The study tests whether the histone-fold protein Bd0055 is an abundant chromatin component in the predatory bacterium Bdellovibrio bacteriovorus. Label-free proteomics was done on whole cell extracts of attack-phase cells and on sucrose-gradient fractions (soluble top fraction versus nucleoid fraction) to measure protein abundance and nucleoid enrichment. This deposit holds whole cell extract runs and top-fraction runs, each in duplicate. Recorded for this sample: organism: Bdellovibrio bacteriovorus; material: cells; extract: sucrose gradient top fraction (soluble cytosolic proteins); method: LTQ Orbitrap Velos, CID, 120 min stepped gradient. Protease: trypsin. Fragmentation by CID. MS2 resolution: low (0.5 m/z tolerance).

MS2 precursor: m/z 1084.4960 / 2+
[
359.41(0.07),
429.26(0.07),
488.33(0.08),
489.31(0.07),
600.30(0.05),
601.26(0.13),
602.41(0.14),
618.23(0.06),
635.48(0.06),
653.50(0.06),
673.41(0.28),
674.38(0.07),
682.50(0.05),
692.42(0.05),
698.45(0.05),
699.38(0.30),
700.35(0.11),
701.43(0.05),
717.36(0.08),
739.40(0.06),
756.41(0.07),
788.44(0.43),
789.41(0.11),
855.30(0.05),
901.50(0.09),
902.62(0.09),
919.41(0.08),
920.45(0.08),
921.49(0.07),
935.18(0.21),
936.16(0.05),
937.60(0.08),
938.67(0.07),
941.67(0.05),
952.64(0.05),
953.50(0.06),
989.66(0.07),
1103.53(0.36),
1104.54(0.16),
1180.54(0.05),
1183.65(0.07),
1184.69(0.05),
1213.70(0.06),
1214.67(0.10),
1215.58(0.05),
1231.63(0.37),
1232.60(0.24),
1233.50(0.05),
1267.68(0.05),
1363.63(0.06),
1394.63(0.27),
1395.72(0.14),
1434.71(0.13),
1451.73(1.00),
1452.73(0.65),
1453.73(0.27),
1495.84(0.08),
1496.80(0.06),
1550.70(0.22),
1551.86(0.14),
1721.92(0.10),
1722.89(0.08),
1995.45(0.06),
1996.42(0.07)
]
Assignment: EVAM(ox)GNVGYQDSLDANEAIR, near certain
Chemical formula: C89H142N26O35S | Theoretical neutral mass: 2166.9852 Da | Error: -3.6 ppm | From protein: DNA-directed RNA polymerase subunit omega (rpoZ, Q6MMQ7) | Location: 52-71 | Protein's organism: Bdellovibrio bacteriovorus | Precursor neutral mass: 2166.977 Da | Order not shown by the fragments: E1-A3, G5-N6, A18-R20
Explained peaks:
- y(3), 359.41
- b(4)-18, 429.26
- y(4), 488.33
- b(6)-18, 600.30
- b(6)-17, 601.26
- y(5), 602.41
- b(6), 618.23
- y(6), 673.41
- y(6)+i, 674.38
- b(7)-18, 699.38
- b(7), 717.36
- b(8)-18, 756.41
- y(7), 788.44
- y(7)+i, 789.41
- y(8), 901.50
- b(9)-18, 919.41
- b(9)-17, 920.45
- y(17)^2, 935.18
- b(9), 937.60
- y(10), 1103.53
- y(10)+i, 1104.54
- b(11), 1180.54
- y(11)-18, 1213.70
- y(11)-17, 1214.67
- y(11)-17+i, 1215.58
- y(11), 1231.63
- y(11)+i, 1232.60
- b(12), 1267.68
- b(13)-17, 1363.63
- y(12), 1394.63
- y(12)+i, 1395.72
- y(13)-17, 1434.71
- y(13), 1451.73
- y(13)+i, 1452.73
- b(14), 1495.84
- b(14)+i, 1496.80
- y(14), 1550.70
- y(14)+i, 1551.86
- y(16), 1721.92
- y(16)+i, 1722.89